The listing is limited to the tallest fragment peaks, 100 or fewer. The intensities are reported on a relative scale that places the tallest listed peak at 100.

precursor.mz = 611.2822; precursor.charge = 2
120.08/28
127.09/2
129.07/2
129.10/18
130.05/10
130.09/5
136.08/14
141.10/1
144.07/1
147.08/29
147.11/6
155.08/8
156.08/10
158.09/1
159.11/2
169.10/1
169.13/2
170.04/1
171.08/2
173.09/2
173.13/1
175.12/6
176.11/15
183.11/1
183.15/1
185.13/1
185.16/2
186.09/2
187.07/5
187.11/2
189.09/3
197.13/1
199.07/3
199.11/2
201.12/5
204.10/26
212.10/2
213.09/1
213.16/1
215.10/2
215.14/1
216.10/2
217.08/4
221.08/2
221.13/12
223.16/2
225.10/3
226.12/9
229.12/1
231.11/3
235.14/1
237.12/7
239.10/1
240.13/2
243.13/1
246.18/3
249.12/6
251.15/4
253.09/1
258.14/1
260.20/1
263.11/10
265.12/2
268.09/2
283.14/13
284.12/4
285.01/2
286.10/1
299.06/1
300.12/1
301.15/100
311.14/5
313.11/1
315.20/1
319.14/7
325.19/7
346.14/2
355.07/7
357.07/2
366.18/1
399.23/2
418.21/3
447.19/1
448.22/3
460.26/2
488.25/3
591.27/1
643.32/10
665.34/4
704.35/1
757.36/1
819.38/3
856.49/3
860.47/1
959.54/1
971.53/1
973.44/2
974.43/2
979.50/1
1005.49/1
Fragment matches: 156.08 = y1 +H | 319.14 = y2 +Y | 418.21 = y3 +V | 643.32 = y5 +PQ | 757.36 = y6 +N | 973.44 = y8 +DT | 249.12 = b2 +FT | 231.11 = b2-H2O | 346.14 = b3-H2O | 447.19 = b4-H2O | 221.13 = a2 | 120.08 = imm F | 136.08 = imm Y
Putative IDs:
1. FTDTNPQVYH	moderate

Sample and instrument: The sample originates from Mus musculus. The proteins were cleaved with trypsin. Instrument = Q Exactive HF; fragmentation = HCD.